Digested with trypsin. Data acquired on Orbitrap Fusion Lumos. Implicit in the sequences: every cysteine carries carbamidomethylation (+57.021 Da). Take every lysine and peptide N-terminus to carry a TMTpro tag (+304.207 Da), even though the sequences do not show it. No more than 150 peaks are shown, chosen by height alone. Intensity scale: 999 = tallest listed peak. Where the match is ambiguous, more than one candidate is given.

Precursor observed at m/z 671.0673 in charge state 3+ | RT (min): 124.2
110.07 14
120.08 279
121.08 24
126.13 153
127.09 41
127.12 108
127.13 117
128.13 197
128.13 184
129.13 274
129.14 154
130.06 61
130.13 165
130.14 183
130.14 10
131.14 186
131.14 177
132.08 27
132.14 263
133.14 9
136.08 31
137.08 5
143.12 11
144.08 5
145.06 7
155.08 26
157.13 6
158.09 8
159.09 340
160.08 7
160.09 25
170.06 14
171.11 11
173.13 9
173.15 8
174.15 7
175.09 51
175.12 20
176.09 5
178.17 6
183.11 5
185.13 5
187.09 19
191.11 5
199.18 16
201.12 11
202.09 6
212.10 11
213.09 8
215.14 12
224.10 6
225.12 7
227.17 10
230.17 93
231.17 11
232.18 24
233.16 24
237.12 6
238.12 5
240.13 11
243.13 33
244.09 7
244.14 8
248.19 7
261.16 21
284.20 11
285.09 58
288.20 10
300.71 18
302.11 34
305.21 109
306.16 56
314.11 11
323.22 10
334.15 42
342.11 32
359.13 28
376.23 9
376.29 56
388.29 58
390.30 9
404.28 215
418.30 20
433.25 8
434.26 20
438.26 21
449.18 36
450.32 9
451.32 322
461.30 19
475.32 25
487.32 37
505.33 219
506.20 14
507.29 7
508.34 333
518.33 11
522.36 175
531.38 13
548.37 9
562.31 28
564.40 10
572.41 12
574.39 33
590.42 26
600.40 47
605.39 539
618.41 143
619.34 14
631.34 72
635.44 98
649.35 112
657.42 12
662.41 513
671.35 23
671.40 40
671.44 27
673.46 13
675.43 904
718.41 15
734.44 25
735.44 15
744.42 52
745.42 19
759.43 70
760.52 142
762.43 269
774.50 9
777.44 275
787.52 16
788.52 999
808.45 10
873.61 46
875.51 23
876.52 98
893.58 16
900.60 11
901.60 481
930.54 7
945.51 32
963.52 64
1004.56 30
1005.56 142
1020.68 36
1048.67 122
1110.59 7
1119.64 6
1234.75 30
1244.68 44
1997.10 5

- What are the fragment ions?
  451.32 y1 +K | 508.34 y2 +G | 605.39 y3 +P | 662.41 y4 +G | 777.44 y5 +D | 963.52 y6 +W | 1110.59 y7 +F | 404.28 b1 +V | 505.33 b2 +T | 618.41 b3 +I | 675.43 b4 +G | 788.52 b5 +L | 901.60 b6 +L | 1048.67 b7 +F | 1234.75 b8 +W | 759.43 y5-H2O | 945.51 y6-H2O | 487.32 b2-H2O | 600.40 b3-H2O | 657.42 b4-H2O | 376.29 a1 | 590.42 a3 | 760.52 a5 | 873.61 a6 | 1020.68 a7 | 127.09 internal GP-CO | 143.12 internal IG-CO | 155.08 internal GP | 171.11 internal IG | 199.18 internal LL-CO | 212.10 internal GPG | 215.14 internal TI | 227.17 internal LL | 233.16 internal LF-CO | 261.16 internal LF | 284.20 internal IGL | 302.11 internal WD | 306.16 internal FW-CO | 334.15 internal FW | 359.13 internal WDG | 449.18 internal FWD | 506.20 internal FWDG | 120.08 imm F | 159.09 imm W | 305.21 tag ion | 126.13 reporter ion | 127.12 reporter ion | 127.13 reporter ion | 128.13 reporter ion | 128.13 reporter ion | 129.13 reporter ion | 129.14 reporter ion | 130.13 reporter ion | 130.14 reporter ion | 130.14 reporter ion | 131.14 reporter ion | 131.14 reporter ion | 132.14 reporter ion | 133.14 reporter ion | 121.08 imm F iso1 | 160.09 imm W iso1

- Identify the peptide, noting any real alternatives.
  VTIGLLFWDGPGK
Posterior probability: 0.99
Other contenders: none